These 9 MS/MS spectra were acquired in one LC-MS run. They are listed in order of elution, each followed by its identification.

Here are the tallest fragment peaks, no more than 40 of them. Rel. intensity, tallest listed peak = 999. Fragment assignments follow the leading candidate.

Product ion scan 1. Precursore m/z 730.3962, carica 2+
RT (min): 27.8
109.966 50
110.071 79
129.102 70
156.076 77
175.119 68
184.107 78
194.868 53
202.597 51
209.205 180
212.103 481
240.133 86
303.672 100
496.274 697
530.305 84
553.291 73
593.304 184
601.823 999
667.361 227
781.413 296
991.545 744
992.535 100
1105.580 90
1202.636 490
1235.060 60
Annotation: y1 +R (175.119) | y4 +QQV (530.305) | y5 +H (667.361) | y6 +N (781.413) | y8 +PI (991.545) | y8++ (496.274) | y9 +N (1105.580) | y9++ (553.291) | y10 +P (1202.636) | y10++ (601.823) | y10-NH3++ (593.304) | b3-H2O (240.133) | PN-CO internal (184.107) | PN internal (212.103) | Imm-H (110.071)
What it could be:
  ASVPNPINHQQVR [0.99]

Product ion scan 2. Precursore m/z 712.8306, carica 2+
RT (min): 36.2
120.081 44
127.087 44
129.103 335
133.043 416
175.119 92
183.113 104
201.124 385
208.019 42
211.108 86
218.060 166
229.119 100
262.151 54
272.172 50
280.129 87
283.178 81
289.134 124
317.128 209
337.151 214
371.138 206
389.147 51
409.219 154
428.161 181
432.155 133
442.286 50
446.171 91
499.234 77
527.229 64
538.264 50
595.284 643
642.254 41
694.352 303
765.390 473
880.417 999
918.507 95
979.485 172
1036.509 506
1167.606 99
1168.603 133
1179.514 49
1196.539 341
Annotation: y1 +R (175.119) | y2 +S (262.151) | y3 +F (409.219) | y4 +E (538.264) | y5 +G (595.284) | y6 +V (694.352) | y7 +A (765.390) | y8 +D (880.417) | y9 +V (979.485) | y10 +G (1036.509) | y11 +C(+57.02) (1196.539) | b2 +EV (229.119) | b3 +C(+57.02) (389.147) | b4 +G (446.171) | y11-NH3 (1179.514) | b2-H2O (211.108) | b3-H2O (371.138) | b4-H2O (428.161) | b5-H2O (527.229) | b6-H2O (642.254) | a2 (201.124) | C(+57.02)G internal (218.060) | VC(+57.02)G internal (317.128) | C(+57.02)GVD internal (432.155) | Imm-F (120.081) | Imm-C(cam) (133.043)
What it could be:
  EVC(+57.02)GVDAVGEFSR [0.99]

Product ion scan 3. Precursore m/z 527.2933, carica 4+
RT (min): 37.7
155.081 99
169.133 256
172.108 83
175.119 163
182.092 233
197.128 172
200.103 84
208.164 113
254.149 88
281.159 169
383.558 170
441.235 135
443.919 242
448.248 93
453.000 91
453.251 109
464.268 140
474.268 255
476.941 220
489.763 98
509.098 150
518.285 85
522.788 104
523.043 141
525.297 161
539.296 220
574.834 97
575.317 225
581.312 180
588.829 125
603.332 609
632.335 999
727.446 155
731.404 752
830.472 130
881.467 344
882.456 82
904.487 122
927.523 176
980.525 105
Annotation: y1 +R (175.119) | y4 +GIE (474.268) | y5 +T (575.317) | y6 +G (632.335) | y7 +V (731.404) | y8 +V (830.472) | y9 +P (927.523) | y9++ (464.268) | y16++ (904.487) | y16+++ (603.332) | b2 +QA (200.103) | b2-H2O (182.092) | b3-H2O (281.159) | b10-H2O++ (581.312) | a2 (172.108) | p-H2O++++ (522.788) | VP-CO internal (169.133) | VP internal (197.128) | p-H2O++++ isotope (523.043)
What it could be:
  QAVPC(+57.02)LRPEKPVVGTGIER [0.99]

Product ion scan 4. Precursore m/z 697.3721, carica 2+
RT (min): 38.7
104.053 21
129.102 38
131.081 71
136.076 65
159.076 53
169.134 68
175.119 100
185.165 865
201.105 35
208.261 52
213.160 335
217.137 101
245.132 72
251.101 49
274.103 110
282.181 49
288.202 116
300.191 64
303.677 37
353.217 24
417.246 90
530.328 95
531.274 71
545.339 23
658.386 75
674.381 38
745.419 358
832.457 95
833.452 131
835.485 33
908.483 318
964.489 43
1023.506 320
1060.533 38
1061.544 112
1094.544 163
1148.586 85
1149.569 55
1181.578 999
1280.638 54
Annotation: y1 +R (175.119) | y2 +L (288.202) | y3 +E (417.246) | y4 +I (530.328) | y5 +Q (658.386) | y6 +S (745.419) | y7 +Y (908.483) | y8 +D (1023.506) | y9 +A (1094.544) | y10 +S (1181.578) | y11 +V (1280.638) | b2 +IV (213.160) | b3 +S (300.191) | b3-H2O (282.181) | b4-H2O (353.217) | a2 (185.165) | SA-CO internal (131.081) | SA internal (159.076) | YS internal (251.101) | SAD internal (274.103) | Imm-Y (136.076)
What it could be:
  IVSADYSQIELR [0.99]

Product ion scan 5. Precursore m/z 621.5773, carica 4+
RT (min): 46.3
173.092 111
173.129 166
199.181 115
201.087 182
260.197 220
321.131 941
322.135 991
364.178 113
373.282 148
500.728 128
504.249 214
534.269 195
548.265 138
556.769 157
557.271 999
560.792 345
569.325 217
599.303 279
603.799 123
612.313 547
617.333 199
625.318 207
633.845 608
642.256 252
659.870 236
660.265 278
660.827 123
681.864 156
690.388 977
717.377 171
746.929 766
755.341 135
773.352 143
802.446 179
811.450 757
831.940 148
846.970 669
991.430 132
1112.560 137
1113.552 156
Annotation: y2 +LK (260.197) | y3 +L (373.282) | y10++ (569.325) | y11++ +E (633.845) | y12++ +L (690.388) | y13++ +L (746.929) | y14++ +E (811.450) | y15++ +A (846.970) | b20++ (1112.560) | y14-H2O++ (802.446) | b6-H2O (660.265) | b7-H2O (773.352) | AE-CO internal (173.092) | AE internal (201.087)
What it could be:
  EKM(+15.99)DGTLAELLEERDGVAHLLK [0.90]

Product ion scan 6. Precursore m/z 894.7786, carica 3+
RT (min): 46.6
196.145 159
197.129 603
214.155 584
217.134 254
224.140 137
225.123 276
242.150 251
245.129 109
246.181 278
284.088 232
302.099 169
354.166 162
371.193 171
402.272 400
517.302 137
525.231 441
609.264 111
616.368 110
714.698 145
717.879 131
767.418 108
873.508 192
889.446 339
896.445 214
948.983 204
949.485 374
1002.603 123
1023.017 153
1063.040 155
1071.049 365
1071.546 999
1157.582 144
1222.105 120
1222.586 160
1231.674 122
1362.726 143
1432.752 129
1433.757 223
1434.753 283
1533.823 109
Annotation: y2 +VK (246.181) | y4 +GV (402.272) | y5 +D (517.302) | y6 +V (616.368) | y9 +GSI (873.508) | y14 (1432.752) | b2 +QL (242.150) | b3 +E (371.193) | y17-NH3++ (896.445) | b2-H2O (224.140) | b2-NH3 (225.123) | b3-NH3 (354.166) | b5-H2O (525.231) | a2 (214.155) | EGD-H2O internal (284.088) | EGD internal (302.099) | PFSNY internal (609.264) | y14 isotope (1433.757) | y14 2nd isotope (1434.753)
What it could be:
  QLEGDPFSNYVAMNDKGSIVDGVVK [0.90]

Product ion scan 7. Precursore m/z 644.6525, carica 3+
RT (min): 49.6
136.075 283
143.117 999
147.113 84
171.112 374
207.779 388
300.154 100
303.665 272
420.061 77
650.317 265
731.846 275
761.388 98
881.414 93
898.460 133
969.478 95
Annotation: y1 +K (147.113) | y7 (898.460) | y8 +A (969.478) | y12++ (650.317) | y13++ +Y (731.846) | y16++ +ADL (881.414) | b2 +GI (171.112) | b8 (761.388) | a2 (143.117) | IAD internal (300.154) | Imm-Y (136.075)
What it could be:
  GIADLYGAAMAHWQTAQK [0.90]

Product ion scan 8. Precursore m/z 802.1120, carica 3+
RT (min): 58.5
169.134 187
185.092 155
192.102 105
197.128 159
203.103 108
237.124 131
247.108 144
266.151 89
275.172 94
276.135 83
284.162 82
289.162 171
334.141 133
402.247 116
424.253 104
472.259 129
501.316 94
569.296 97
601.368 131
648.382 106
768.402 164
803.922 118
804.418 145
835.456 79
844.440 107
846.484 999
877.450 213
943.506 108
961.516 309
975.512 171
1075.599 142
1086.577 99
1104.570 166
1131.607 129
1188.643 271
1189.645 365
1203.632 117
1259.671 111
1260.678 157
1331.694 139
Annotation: y3 +GGR (289.162) | y4 +I (402.247) | y5 +V (501.316) | y6 +F (648.382) | y8 +PT (846.484) | y11 +GLD (1131.607) | y12 +G (1188.643) | y13 +A (1259.671) | b2 +TT (203.103) | b10 (961.516) | y9-H2O++ (472.259) | b2-H2O (185.092) | b9-H2O (844.440) | b10-H2O (943.506) | y12 isotope (1189.645) | y13 isotope (1260.678)
What it could be:
  TTTTSLVASVLAAGGLDPTFVIGGR [0.90]

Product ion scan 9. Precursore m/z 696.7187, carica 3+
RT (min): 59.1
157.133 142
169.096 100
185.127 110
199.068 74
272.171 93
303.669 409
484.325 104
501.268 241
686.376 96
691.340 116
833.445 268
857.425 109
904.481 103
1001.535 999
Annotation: y2 +PR (272.171) | y4 +VL (484.325) | y6 +SD (686.376) | y7 +F (833.445) | y8 +A (904.481) | y9 +P (1001.535) | y9++ (501.268) | b2 +AL (185.127) | b8-H2O (857.425) | a2 (157.133) | PA internal (169.096)
What it could be:
  ALTFDDVLLVPAFSDVLPR [0.90]

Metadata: Species of origin: Burkholderia sp. H5.7(2011). Sample details: strain: SRS-46; genome: SAMN08567954; material: cells; treatment: untreated (no uranium); dose: 0 µM uranium; time: 1 day; medium: 4 M medium with 0.04% yeast extract. The sample was digested using trypsin. Mass spectrometer: Q Exactive.